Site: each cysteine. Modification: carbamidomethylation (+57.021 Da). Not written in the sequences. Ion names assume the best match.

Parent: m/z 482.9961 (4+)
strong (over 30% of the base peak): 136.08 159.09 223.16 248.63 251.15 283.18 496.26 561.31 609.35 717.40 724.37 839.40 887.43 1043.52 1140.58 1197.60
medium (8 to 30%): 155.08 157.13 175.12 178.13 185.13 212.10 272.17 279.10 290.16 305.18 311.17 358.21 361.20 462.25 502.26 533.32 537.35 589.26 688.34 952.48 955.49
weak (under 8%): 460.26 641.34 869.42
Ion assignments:
ion	m/z
y3+	358.21
y5+	502.26
y6+	688.34
b2+	185.13
a2+	157.13
Imm-Y	136.08
Imm-W	159.09
Candidates:
* ALADNKHNTYIWGSPNK [fairly high]
Modifications: none
Formula: C86H129N25O26
Calculated mass: 1927.9541 Da
Share of listed intensity explained: 14%
Bond coverage: 4 of 16
Protein: PAN2-PAN3 deadenylation complex catalytic subunit PAN2 (PAN2, A0A8S8ZP52)
Position in protein: 294-310
Species: Sordaria macrospora
Likely interfering peptide: HIGPGVYDIHSPR (3+, m/z 483.25): y1+ 175.12, b2+ 251.15, y2+ 272.17, b5+ 462.25, y4+ 496.26, b6+ 561.31, y5+ 609.35, b7+ 724.37, b8+ 839.40, y7+ 887.43, y9+ 1043.52, y10+ 1140.58, y11+ 1197.60

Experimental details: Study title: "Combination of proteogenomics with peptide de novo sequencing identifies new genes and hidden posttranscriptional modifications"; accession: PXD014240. The origin of the sample is Sordaria macrospora. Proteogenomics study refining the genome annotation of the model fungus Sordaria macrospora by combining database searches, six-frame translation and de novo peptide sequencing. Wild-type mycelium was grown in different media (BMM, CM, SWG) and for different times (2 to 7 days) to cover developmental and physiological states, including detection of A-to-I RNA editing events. Recorded for this sample: strain: R19027 (wild type); genotype: wild type; genome: PRJNA391581; material: mycelium; time: 7 days; medium: BMM liquid medium; method: trypsin digestion, pH 8. The enzyme used for digestion was trypsin.